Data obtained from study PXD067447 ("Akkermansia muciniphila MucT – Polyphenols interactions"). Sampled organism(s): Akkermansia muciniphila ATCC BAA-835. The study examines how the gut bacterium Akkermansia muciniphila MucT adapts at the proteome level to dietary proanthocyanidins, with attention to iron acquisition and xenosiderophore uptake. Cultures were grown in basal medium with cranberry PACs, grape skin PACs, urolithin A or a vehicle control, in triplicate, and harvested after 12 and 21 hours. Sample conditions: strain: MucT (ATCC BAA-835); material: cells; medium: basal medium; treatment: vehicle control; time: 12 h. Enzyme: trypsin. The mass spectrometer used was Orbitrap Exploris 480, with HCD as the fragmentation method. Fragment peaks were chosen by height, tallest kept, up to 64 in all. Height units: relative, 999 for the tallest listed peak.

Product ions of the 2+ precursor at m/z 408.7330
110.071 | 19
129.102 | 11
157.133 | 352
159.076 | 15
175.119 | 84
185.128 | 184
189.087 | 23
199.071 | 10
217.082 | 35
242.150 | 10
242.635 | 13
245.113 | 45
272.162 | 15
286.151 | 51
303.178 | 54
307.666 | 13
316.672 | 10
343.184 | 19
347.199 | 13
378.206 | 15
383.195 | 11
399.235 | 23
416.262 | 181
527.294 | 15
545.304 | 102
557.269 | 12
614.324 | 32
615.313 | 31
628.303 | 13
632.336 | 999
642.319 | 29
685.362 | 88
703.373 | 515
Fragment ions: 175.119 y(1), 303.178 y(2), 416.262 y(3), 545.304 y(4), 632.336 y(5), 316.672 y(5)²⁺, 703.373 y(6), 185.128 b(2), 272.162 b(3), 286.151 y(2)-NH3, 399.235 y(3)-NH3, 527.294 y(4)-H2O, 614.324 y(5)-H2O, 615.313 y(5)-NH3, 307.666 y(5)-H2O²⁺, 685.362 y(6)-H2O, 343.184 y(6)-H2O²⁺, 383.195 b(4)-H2O, 157.133 a(2), 159.076 AS internal, 189.087 SE-CO internal, 199.071 SE-H2O internal, 217.082 SE internal, 242.150 IQ internal
Top hit: LASEIQR
Certainty: 0.99
Mods: none
Calculated monoisotopic mass: 815.4501 Da
Precursor mass error: +1.6 ppm
Share of listed intensity explained: 94%
Source protein: Cell division protein FtsA (Amuc_1101, B2UR42)
Position in protein: 247-253
Neutral mass: 815.451 Da
Order not shown by the fragments: none